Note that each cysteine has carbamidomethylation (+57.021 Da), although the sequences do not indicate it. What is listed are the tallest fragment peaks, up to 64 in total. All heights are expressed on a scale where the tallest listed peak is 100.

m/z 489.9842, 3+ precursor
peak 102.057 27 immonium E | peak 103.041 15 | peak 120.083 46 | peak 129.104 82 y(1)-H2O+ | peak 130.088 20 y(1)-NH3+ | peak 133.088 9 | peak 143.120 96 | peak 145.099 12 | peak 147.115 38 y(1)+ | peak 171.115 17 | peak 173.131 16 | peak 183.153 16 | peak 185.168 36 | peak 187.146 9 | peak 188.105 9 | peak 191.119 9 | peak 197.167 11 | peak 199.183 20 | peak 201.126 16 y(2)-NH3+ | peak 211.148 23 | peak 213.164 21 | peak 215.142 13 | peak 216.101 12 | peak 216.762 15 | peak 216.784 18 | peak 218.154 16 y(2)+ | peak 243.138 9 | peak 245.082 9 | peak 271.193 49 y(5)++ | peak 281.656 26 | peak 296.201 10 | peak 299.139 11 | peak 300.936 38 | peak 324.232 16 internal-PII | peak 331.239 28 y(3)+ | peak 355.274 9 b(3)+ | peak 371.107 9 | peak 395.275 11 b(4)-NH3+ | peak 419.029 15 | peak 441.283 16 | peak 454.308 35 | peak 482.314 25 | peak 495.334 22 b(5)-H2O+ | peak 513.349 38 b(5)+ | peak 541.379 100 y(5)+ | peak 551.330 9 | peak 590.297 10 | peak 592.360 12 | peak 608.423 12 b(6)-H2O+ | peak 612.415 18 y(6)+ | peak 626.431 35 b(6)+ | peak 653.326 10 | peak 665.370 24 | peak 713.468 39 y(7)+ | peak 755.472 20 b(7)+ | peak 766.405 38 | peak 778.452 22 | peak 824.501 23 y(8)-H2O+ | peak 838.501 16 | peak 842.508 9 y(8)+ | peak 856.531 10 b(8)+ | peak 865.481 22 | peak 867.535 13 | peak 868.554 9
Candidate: KIIGTLETAPIIAK (firm)
Theoretical neutral mass: 1466.9072 Da | Error: +16.0 ppm | Explained intensity: 44% | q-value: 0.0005 | Measured neutral mass: 1466.931 Da

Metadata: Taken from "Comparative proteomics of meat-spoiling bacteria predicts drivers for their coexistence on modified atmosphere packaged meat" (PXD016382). Conditions of this sample: material: bacterial cells; medium: meat simulation medium; time: exponential growth phase. Digested with trypsin. Fragmentation: HCD; instrument: Q Exactive HF-X.